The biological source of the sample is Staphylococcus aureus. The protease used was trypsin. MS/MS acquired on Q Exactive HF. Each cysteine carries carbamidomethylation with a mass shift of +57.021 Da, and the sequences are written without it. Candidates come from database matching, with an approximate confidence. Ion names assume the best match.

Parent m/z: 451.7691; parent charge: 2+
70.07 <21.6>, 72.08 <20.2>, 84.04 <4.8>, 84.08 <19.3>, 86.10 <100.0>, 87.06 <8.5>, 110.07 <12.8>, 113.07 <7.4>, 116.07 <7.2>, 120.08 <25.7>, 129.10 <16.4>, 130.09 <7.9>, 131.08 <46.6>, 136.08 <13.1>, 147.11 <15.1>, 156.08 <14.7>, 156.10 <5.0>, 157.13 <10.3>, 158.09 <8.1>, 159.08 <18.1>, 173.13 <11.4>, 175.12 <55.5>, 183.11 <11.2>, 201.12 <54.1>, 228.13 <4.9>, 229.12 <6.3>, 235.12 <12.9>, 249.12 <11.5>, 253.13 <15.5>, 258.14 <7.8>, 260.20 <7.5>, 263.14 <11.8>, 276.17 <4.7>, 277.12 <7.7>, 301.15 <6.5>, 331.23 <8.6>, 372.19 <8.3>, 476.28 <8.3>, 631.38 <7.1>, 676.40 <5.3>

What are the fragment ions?
147.11 -> y1 +K; 260.20 -> y2 +I; 331.23 -> y3 +A; 631.38 -> y6 +NSV; 159.08 -> b2 +SA; 129.10 -> y1-H2O; 130.09 -> y1-NH3; 131.08 -> a2; 258.14 -> int(SVA); 301.15 -> int(NSV); 372.19 -> int(NSVA); 72.08 -> imm(V); 84.08 -> imm(K-NH3); 86.10 -> imm(L/I); 87.06 -> imm(N)

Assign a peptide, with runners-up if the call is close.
{"SALNSVAIK": "firm, 99%"}

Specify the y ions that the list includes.
y1, y2, y3 and y6.